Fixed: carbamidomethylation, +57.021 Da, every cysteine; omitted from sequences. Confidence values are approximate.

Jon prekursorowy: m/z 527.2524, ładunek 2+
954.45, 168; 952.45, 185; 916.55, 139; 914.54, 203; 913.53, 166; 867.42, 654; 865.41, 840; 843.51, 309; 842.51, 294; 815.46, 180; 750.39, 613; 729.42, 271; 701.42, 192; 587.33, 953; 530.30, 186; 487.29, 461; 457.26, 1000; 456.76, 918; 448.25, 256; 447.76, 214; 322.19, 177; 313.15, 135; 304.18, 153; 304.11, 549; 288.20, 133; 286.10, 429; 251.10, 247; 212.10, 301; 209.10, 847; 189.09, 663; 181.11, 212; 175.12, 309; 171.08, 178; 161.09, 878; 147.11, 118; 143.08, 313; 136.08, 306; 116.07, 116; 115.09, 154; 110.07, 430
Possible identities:
1. TSDYGNQLR (very strong)
Modifications: none; Molecular formula: C43H68N14O17; Precursor error: +1.5 ppm; Bond coverage: 7 of 8; Residues the ladder does not order: N6-Q7
What each peak is:
954.45, 168 = ?; 952.45, 185 = y8+; 916.55, 139 = ?; 914.54, 203 = ?; 913.53, 166 = ?; 867.42, 654 = ?; 865.41, 840 = y7+; 843.51, 309 = ?; 842.51, 294 = ?; 815.46, 180 = ?; 750.39, 613 = y6+; 729.42, 271 = ?; 701.42, 192 = ?; 587.33, 953 = y5+; 530.30, 186 = y4+; 487.29, 461 = ?; 457.26, 1000 = ?; 456.76, 918 = ?; 448.25, 256 = ?; 447.76, 214 = ?; 322.19, 177 = ?; 313.15, 135 = ?; 304.18, 153 = ?; 304.11, 549 = b3+; 288.20, 133 = y2+; 286.10, 429 = b3-H2O+; 251.10, 247 = ?; 212.10, 301 = ?; 209.10, 847 = ?; 189.09, 663 = b2+; 181.11, 212 = ?; 175.12, 309 = y1+; 171.08, 178 = b2-H2O+; 161.09, 878 = a2+; 147.11, 118 = ?; 143.08, 313 = ?; 136.08, 306 = immonium Y; 116.07, 116 = ?; 115.09, 154 = ?; 110.07, 430 = ?

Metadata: Proteolysis was carried out with trypsin. Precursors were fragmented using HCD; instrument: Orbitrap Fusion.